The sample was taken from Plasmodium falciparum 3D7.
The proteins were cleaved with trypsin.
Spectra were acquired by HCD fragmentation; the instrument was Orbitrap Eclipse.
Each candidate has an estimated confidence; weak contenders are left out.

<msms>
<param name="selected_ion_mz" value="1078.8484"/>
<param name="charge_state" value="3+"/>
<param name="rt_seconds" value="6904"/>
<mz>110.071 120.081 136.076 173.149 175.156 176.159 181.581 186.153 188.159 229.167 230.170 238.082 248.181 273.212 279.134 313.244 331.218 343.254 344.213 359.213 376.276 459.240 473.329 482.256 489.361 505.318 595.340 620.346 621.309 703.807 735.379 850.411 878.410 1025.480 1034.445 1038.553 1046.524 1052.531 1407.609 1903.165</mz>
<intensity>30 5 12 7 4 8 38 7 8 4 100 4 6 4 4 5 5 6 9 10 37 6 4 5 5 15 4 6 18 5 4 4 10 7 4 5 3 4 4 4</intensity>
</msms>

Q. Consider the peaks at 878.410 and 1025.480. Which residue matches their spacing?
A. Here the gap is 147.070, a match for phenylalanine (F) with its residue mass of 147.068.

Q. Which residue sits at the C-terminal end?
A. It is lysine (K).

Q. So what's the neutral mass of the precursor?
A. By the relation M = (m/z − 1.00728) × 3, M is 3233.523 Da.

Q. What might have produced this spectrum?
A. {"(+229.16)-EFDQEFHEDILLK(+229.16)DS(+79.97)DDDEK(+229.16)": 0.99}

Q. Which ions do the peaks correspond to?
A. 376.276 is y1, 505.318 is y2, 620.346 is y3, 735.379 is y4, 359.213 is b1, 621.309 is b3, 878.410 is b5, 1025.480 is b6, 703.807 is b9++, 1034.445 is y7-H3PO4, 331.218 is a1, 850.411 is a5, 110.071 is imm(H), 120.081 is imm(F), 230.170 is tag ion

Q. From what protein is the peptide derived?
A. WD repeat-containing protein, putative (PF3D7_1409000, Q8IM06), residues 197 to 216.

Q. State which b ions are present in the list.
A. b1, b3, b5, b6 and b9.